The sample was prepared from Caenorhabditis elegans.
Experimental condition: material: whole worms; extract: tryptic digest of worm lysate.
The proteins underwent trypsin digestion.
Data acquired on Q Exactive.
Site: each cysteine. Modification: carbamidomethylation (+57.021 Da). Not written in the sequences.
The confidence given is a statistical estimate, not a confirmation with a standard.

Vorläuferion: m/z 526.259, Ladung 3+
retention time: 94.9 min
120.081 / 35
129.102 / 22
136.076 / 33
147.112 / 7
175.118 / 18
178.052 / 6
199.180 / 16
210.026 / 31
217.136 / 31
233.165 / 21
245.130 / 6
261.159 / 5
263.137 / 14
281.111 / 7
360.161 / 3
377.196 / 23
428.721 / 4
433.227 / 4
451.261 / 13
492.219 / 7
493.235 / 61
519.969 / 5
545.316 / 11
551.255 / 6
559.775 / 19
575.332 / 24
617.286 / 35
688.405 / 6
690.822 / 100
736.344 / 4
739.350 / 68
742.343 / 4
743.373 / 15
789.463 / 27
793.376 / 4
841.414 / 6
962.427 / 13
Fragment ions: y1 = 175.118, y3 = 377.196, y4 = 492.219, y6 = 736.344, y8 = 962.427, y9++ = 559.775, y10++ = 617.286, y11++ = 690.822, y12++ = 739.350, y12+++ = 493.235, b7 = 841.414, y6-NH3++ = 360.161, y9-NH3++ = 551.255, int LM-CO = 217.136, int LM = 245.130, int PFDRPE = 742.343, imm. F = 120.081
Suggested sequence: VPFDRPELMDMAR
ID confidence: 0.99
Monoisotopic mass: 1575.7538 Da; Bond coverage: 9 of 12; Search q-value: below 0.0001; Protein match: Cns1/TTC4 wheel domain-containing protein (ttc-4, Q09974); Location: 270-282; Organism: Caenorhabditis elegans; Measured neutral mass: 1575.755 Da; Stretches of unproven order: P6-E7, L8-M9, M11-A12